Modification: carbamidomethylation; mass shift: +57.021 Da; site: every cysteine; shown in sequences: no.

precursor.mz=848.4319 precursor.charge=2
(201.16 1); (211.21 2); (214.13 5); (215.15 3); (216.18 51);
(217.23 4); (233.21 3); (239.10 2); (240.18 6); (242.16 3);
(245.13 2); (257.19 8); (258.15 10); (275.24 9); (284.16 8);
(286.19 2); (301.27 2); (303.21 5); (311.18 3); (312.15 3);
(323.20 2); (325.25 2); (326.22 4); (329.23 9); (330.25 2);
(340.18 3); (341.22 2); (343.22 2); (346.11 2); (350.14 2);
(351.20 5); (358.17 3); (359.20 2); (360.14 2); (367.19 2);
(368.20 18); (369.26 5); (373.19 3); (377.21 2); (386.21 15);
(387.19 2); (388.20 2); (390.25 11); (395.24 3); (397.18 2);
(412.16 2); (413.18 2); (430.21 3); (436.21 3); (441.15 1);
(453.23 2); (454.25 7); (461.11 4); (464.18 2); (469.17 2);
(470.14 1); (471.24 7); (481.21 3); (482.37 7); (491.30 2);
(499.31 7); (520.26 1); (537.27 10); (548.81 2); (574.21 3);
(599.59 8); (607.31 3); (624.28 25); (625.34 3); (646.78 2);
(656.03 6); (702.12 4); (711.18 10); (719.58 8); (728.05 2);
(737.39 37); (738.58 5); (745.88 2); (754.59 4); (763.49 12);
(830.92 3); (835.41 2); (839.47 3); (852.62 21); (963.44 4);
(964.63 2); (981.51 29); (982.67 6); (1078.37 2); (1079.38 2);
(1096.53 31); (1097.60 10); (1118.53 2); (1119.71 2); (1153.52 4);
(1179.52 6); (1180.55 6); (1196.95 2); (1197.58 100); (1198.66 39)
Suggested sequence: GISQITDEDISFSKR
Estimated probability: 99%
Mods: none
Formula: C72H118N20O27
Calculated mass: 1694.8475 Da
Precursor mass error: +1.0 ppm
Organism: Bacillus subtilis
Measured neutral mass: 1694.849 Da
Order not fixed by the main ion series: G1-I2, K14-R15
Peak labels: 240.18 (b3-H2O), 258.15 (b3), 303.21 (y2), 358.17 (a4), 368.20 (b4-H2O), 373.19 (y3-NH3), 386.21 (b4), 387.19 (b4 M+1), 390.25 (y3), 471.24 (a5), 481.21 (b5-H2O), 499.31 (b5), 537.27 (y4), 548.81 (y9 2+), 599.59 (y10 2+), 607.31 (y5-NH3), 624.28 (y5), 625.34 (y5 M+1), 737.39 (y6), 738.58 (y6 M+1), 763.49 (y13 2+), 835.41 (y7-NH3), 839.47 (precursor-H2O 2+), 852.62 (y7), 963.44 (y8-H2O), 964.63 (y8-H2O M+1), 981.51 (y8), 982.67 (y8 M+1), 1096.53 (y9), 1097.60 (y9 M+1), 1179.52 (y10-H2O), 1197.58 (y10), 1198.66 (y10 M+1)

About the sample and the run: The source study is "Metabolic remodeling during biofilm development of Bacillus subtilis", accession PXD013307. Sampled organism(s): Bacillus subtilis subsp. subtilis NCIB 3610 = ATCC 6051 = DSM 10. Sample conditions: strain: NCIB 3610; material: pellicle biofilm cells; time: 32 h. The enzyme used for digestion was trypsin. The method of fragmentation was HCD. MS2 resolution: low (0.5 m/z tolerance).